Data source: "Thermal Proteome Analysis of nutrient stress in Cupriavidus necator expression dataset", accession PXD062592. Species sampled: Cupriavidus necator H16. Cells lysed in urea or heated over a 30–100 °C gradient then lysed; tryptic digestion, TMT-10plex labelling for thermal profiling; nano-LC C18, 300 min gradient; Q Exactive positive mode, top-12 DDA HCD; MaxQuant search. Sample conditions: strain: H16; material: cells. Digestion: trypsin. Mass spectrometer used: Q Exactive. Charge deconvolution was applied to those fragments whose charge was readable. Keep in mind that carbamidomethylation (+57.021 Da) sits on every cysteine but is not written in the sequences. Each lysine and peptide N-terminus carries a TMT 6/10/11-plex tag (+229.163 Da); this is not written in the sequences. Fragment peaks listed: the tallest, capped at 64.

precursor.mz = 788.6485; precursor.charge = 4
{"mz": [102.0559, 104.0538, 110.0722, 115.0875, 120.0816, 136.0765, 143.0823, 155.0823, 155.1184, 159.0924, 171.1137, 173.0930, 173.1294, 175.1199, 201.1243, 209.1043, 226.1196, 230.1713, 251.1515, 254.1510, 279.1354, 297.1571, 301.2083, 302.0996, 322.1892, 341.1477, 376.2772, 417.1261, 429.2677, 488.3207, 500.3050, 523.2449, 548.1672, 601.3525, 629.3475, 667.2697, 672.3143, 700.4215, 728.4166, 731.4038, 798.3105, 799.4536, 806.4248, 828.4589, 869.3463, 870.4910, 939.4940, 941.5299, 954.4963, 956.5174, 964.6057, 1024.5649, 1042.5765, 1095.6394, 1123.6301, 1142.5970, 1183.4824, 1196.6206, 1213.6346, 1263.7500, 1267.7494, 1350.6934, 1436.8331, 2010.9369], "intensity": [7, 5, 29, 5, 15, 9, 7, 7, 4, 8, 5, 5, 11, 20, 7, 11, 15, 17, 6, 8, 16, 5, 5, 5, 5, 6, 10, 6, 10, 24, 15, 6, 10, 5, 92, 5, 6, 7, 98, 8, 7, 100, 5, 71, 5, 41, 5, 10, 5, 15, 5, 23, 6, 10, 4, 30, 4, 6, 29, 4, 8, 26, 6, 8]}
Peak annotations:
y1 +R 175.1199
y4 +VTI 488.3207
y7 +GAD 731.4038
y8 +P 828.4589
y9 +Q 956.5174
y10 +W 1142.5970
y11 +A 1213.6346
y12 +H 1350.6934
y18 2010.9369
b1 +A 301.2083
b2 +Q 429.2677
b3 +A 500.3050
b4 +E 629.3475
b5 +V 728.4166
b6 +A 799.4536
b7 +A 870.4910
b8 +A 941.5299
b9 +T 1042.5765
y9-NH3 939.4940
y11-NH3 1196.6206
b9-H2O 1024.5649
b10-H2O 1123.6301
a4 601.3525
a5 700.4215
int. AA-CO 115.0875
int. AA 143.0823
int. PG 155.0823
int. VA 171.1137
int. AT 173.0930
int. TV-CO 173.1294
int. TV 201.1243
int. HA 209.1043
int. QP 226.1196
int. IH 251.1515
int. DDA 302.0996
int. IHA 322.1892
int. PGAD 341.1477
int. DDAD 417.1261
int. HAWQ 523.2449
imm. E 102.0559
imm. M 104.0538
imm. H 110.0722
imm. W 159.0924
whole tag 230.1713
What it could be:
1) AQAEVAAATVMDDADIHAWQPGADVTIR - very high
PTMs: only the fixed ones
Chemical formula: C133[13C]4H216N37[15N]O45S
Theoretical neutral mass: 3150.5607 Da
Mass error: +1.3 ppm
Matched intensity: 85%
Cleavages seen: 18 of 27
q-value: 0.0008
Organism: Cupriavidus necator
Observed mass: 3150.565 Da
Order not shown by the fragments: M11-I16, G22-D24, V25-I27